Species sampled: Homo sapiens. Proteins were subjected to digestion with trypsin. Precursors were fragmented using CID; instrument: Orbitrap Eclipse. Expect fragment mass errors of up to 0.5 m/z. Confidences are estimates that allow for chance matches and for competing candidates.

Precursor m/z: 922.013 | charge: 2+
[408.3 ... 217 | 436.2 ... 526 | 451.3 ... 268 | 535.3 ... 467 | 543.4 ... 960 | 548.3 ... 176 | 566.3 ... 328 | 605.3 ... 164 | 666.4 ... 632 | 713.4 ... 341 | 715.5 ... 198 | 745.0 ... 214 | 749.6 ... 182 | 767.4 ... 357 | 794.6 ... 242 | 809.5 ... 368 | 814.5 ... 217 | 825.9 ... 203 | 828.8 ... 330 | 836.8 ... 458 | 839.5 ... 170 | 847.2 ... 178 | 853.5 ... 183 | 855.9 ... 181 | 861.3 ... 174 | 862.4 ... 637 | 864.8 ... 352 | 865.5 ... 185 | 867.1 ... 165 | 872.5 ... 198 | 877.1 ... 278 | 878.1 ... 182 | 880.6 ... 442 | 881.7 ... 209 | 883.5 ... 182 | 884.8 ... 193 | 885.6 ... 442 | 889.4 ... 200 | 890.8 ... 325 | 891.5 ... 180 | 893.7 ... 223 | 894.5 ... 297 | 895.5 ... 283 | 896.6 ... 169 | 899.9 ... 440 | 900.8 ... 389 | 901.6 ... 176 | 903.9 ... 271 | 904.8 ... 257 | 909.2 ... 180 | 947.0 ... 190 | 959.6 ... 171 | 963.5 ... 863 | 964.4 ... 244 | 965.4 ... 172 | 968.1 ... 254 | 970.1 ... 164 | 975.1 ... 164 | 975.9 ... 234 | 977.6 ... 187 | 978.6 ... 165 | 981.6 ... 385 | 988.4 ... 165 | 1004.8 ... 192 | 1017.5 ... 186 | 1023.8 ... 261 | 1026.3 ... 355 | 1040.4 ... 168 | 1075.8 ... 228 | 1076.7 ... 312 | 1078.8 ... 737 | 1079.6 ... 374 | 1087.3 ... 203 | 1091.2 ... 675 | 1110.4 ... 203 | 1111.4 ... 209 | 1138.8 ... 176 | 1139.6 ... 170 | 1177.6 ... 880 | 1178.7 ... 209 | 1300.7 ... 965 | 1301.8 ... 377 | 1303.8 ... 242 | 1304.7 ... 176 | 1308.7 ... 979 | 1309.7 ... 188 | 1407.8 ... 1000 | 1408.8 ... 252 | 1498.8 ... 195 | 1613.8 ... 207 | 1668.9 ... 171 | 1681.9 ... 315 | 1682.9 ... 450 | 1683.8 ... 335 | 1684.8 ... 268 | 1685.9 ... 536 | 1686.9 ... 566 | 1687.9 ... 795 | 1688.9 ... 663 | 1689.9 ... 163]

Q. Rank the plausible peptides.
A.
#1 (tmtpro)-MVMTLTFGDVVAVR: 0.99

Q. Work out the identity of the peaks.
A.
- 1407.8: y13
- 1308.7: y12
- 1300.7: b9
- 543.4: y5
- 1177.6: y11
- 963.5: y9
- 862.4: y8
- 666.4: b3
- 436.2: b1
- 535.3: b2
- 880.6: b5
- 981.6: b6
- 1301.8: b9 M+1
- 767.4: b4
- 1076.7: y10
- 1408.8: y13 M+1
- 964.4: y9 M+1
- 408.3: a1
- 881.7: b5 M+1
- 1178.7: y11 M+1
- 715.5: y7
- 1498.8: b11
- 1309.7: y12 M+1
- 1668.9: b13

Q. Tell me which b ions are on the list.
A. b1, b2, b3, b4, b5, b6, b9, b11 and b13.